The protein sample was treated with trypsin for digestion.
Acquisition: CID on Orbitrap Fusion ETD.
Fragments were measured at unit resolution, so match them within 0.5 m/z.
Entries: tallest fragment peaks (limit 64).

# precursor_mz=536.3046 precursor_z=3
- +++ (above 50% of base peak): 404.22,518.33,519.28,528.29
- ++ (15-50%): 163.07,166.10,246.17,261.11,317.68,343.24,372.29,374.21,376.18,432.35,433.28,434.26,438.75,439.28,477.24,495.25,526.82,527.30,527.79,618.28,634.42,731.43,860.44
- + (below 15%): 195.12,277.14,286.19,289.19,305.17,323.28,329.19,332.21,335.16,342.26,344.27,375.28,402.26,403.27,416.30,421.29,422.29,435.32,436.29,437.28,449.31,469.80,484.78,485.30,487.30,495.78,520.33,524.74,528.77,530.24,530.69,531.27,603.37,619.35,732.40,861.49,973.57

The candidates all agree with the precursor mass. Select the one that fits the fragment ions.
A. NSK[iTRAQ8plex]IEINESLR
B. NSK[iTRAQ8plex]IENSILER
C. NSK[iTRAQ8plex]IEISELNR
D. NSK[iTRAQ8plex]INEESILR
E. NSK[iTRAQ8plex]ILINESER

Candidate C, NSK[iTRAQ8plex]IEISELNR. Matched b and y fragment ions: 11 for A, 10 for B, 14 for C, 9 for D and 8 for E.

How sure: confident
Fragment ions: y2 +NR = 289.19, y3 +L = 402.26, y5 +SE = 618.28, y6 +I = 731.43, y7 +E = 860.44, y8 +I = 973.57, y8^2+ = 487.30, b3 +NSK[iTRAQ8plex] = 634.42, b3^2+ = 317.68, b4^2+ +I = 374.21, b5^2+ +E = 438.75, b6^2+ +I = 495.25, b8^2+ +SE = 603.37, y5 iso1 = 619.35, y6 iso1 = 732.40, y7 iso1 = 861.49